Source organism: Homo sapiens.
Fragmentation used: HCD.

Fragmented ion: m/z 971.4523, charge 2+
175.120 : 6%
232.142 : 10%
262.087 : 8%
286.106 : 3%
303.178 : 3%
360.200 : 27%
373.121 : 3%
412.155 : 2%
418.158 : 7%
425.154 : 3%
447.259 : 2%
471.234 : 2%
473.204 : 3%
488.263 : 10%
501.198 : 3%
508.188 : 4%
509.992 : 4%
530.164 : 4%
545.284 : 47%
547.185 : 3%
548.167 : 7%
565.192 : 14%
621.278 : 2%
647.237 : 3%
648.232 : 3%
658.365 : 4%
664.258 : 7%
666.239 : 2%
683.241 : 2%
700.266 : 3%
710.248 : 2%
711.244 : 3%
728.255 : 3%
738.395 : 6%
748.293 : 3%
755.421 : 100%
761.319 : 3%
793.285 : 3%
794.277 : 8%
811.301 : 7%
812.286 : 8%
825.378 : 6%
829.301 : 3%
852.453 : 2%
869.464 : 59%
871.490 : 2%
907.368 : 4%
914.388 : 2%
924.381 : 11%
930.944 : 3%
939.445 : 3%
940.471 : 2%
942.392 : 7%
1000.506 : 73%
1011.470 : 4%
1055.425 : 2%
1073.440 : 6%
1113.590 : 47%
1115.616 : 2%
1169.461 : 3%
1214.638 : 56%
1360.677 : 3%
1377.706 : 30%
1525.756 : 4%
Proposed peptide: SSENM(+15.99)YTIMNPIGQGAGR
Est. probability: 0.99
Molecular formula: C79H128N24O29S2 | Theoretical neutral mass: 1940.8720 Da | Explained intensity: 88% | Cleavages seen: 14 of 17 | Protein: Single-stranded DNA-binding protein 4 (SSBP4, Q9BWG4) | Residues the ladder does not order: S1-N4
Fragment matches: 755.421 (y8); 1000.506 (y10); 869.464 (y9); 1214.638 (y12); 1113.590 (y11); 545.284 (y6); 1377.706 (y13); 360.200 (y4); 565.192 (b5); 924.381 (b8-H2O); 488.263 (y5); 232.142 (y2); 262.087 (internal NM(+15.99)); 812.286 (b7-NH3); 664.258 (b6-CH4SO); 942.392 (b8); 548.167 (b5-NH3); 418.158 (b4); 811.301 (b7-H2O); 175.120 (y1); 738.395 (y8-NH3); 1073.440 (b9); 658.365 (y7); 711.244 (b6-NH3); 829.301 (b7); 547.185 (b5-H2O); 425.154 (internal NM(+15.99)Y); 939.445 (prec-CH4SO++); 501.198 (b5-CH4SO); 286.106 (b3-H2O); 303.178 (y3); 728.255 (b6); 1169.461 (b10-H2O); 1360.677 (y13-NH3); 700.266 (a6); 710.248 (b6-H2O); 1055.425 (b9-H2O); 412.155 (internal M(+15.99)YT); 471.234 (y5-NH3)